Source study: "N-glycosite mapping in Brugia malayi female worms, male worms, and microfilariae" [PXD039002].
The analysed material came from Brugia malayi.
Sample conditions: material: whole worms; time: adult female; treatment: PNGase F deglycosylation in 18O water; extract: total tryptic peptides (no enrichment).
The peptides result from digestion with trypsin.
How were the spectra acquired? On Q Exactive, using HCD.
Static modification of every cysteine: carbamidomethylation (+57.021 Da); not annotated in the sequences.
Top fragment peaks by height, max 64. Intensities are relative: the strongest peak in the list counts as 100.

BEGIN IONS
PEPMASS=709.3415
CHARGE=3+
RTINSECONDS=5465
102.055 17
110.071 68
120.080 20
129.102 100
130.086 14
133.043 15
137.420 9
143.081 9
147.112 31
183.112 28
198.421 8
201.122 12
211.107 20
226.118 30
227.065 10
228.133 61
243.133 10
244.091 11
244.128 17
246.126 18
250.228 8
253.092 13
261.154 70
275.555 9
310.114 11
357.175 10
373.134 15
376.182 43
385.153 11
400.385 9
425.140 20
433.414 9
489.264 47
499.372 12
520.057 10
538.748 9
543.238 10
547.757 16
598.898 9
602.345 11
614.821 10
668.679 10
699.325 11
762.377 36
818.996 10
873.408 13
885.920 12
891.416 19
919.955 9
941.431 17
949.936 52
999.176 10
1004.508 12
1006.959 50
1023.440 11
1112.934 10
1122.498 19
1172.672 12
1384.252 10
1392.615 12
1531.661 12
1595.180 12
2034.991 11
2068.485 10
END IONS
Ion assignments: 129.10 = y1-H2O, 261.15 = y2, 110.07 = immonium H, 228.13 = b2, 949.94 = y16++, 1006.96 = y17++, 489.26 = y4, 376.18 = y3, 762.38 = y6, 147.11 = y1, 425.14 = internal DHGD, 211.11 = b2-NH3, 891.42 = y7, 1122.50 = b10, 941.43 = y16-NH3++, 102.06 = immonium E, 244.13 = y2-NH3, 373.13 = internal NEE, 133.04 = immonium C(cam), 130.09 = y1-NH3, 253.09 = internal DH, 873.41 = y7-H2O, 1004.51 = y8, 244.09 = internal NE, 1023.44 = b9, 310.11 = internal DHG, 602.35 = y5, 357.18 = b3, 243.13 = internal EI
Leading candidate: INEEIDHGDVLECLLDNK
Reliability: near certain
Mods: only the fixed ones
Chemical formula: C89H144N24O34S
Theoretical neutral mass: 2124.9997 Da
Mass error: +1.4 ppm
Matched intensity: 67%